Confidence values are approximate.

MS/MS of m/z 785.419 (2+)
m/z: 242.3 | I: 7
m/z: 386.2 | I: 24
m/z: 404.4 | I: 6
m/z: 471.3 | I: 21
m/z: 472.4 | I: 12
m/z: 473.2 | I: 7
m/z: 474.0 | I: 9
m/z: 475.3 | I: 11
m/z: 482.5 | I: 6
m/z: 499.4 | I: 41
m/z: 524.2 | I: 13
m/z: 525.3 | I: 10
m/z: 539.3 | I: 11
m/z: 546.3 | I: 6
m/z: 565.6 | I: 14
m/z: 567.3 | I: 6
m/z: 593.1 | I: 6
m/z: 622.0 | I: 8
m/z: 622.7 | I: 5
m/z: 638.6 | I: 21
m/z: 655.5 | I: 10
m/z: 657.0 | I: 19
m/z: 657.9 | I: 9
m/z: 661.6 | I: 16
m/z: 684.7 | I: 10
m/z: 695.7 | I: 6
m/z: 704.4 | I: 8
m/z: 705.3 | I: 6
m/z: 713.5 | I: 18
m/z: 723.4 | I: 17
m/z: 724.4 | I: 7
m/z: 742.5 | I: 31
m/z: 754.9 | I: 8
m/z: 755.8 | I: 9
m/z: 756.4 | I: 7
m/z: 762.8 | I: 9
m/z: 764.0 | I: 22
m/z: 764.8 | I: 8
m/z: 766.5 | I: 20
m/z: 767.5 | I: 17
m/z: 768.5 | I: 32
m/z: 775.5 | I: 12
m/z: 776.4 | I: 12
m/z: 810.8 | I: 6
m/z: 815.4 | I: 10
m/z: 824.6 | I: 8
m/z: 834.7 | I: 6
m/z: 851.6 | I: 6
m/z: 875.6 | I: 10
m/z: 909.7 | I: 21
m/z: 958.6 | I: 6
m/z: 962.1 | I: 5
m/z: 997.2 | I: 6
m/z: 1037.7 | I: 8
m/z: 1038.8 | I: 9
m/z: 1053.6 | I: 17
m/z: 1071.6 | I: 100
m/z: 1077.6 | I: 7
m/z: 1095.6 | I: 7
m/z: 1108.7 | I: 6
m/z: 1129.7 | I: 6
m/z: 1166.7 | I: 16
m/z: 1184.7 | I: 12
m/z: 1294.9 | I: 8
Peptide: (carb)-TIQLPVDVDAAQTR (fairly confident)
PTMs: carbamylation on the N-terminus
Elemental formula: C66H112N20O24
Theoretical neutral mass: 1568.8158 Da
Explained intensity: 41%
Bonds covered: 9 of 13
Source protein: Heat-shock protein Hsp20 (BAE27_12030, A0A1E7YSW6)
Residues: 109-122
Organism: Acidithiobacillus caldus
Neutral mass: 1568.823 Da
Residues whose order the peaks leave open: P5-V6, D7-V8, Q12-R14
Marked peaks:
m/z: 242.3 | I: 7 "unassigned"
m/z: 386.2 | I: 24 "b3"
m/z: 404.4 | I: 6 "y3"
m/z: 471.3 | I: 21 "a4"
m/z: 472.4 | I: 12 "unassigned"
m/z: 473.2 | I: 7 "unassigned"
m/z: 474.0 | I: 9 "unassigned"
m/z: 475.3 | I: 11 "y4"
m/z: 482.5 | I: 6 "b4-NH3"
m/z: 499.4 | I: 41 "b4"
m/z: 524.2 | I: 13 "unassigned"
m/z: 525.3 | I: 10 "unassigned"
m/z: 539.3 | I: 11 "unassigned"
m/z: 546.3 | I: 6 "y5"
m/z: 565.6 | I: 14 "unassigned"
m/z: 567.3 | I: 6 "unassigned"
m/z: 593.1 | I: 6 "y11 2+"
m/z: 622.0 | I: 8 "unassigned"
m/z: 622.7 | I: 5 "unassigned"
m/z: 638.6 | I: 21 "unassigned"
m/z: 655.5 | I: 10 "unassigned"
m/z: 657.0 | I: 19 "y12 2+"
m/z: 657.9 | I: 9 "unassigned"
m/z: 661.6 | I: 16 "y6"
m/z: 684.7 | I: 10 "unassigned"
m/z: 695.7 | I: 6 "unassigned"
m/z: 704.4 | I: 8 "unassigned"
m/z: 705.3 | I: 6 "unassigned"
m/z: 713.5 | I: 18 "y13 2+"
m/z: 723.4 | I: 17 "unassigned"
m/z: 724.4 | I: 7 "unassigned"
m/z: 742.5 | I: 31 "unassigned"
m/z: 754.9 | I: 8 "unassigned"
m/z: 755.8 | I: 9 "unassigned"
m/z: 756.4 | I: 7 "unassigned"
m/z: 762.8 | I: 9 "unassigned"
m/z: 764.0 | I: 22 "unassigned"
m/z: 764.8 | I: 8 "unassigned"
m/z: 766.5 | I: 20 "unassigned"
m/z: 767.5 | I: 17 "unassigned"
m/z: 768.5 | I: 32 "unassigned"
m/z: 775.5 | I: 12 "unassigned"
m/z: 776.4 | I: 12 "unassigned"
m/z: 810.8 | I: 6 "unassigned"
m/z: 815.4 | I: 10 "unassigned"
m/z: 824.6 | I: 8 "unassigned"
m/z: 834.7 | I: 6 "unassigned"
m/z: 851.6 | I: 6 "unassigned"
m/z: 875.6 | I: 10 "y8"
m/z: 909.7 | I: 21 "unassigned"
m/z: 958.6 | I: 6 "unassigned"
m/z: 962.1 | I: 5 "unassigned"
m/z: 997.2 | I: 6 "unassigned"
m/z: 1037.7 | I: 8 "unassigned"
m/z: 1038.8 | I: 9 "unassigned"
m/z: 1053.6 | I: 17 "y10-H2O"
m/z: 1071.6 | I: 100 "y10"
m/z: 1077.6 | I: 7 "b10-H2O"
m/z: 1095.6 | I: 7 "b10"
m/z: 1108.7 | I: 6 "unassigned"
m/z: 1129.7 | I: 6 "unassigned"
m/z: 1166.7 | I: 16 "b11"
m/z: 1184.7 | I: 12 "y11"
m/z: 1294.9 | I: 8 "unassigned"

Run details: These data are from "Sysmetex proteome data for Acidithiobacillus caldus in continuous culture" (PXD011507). Material from Acidithiobacillus caldus was analysed. Enzyme: trypsin. The instrument in this experiment was LTQ Orbitrap Elite; ions were fragmented by CID. Fragments were measured at unit resolution, so match them within 0.5 m/z.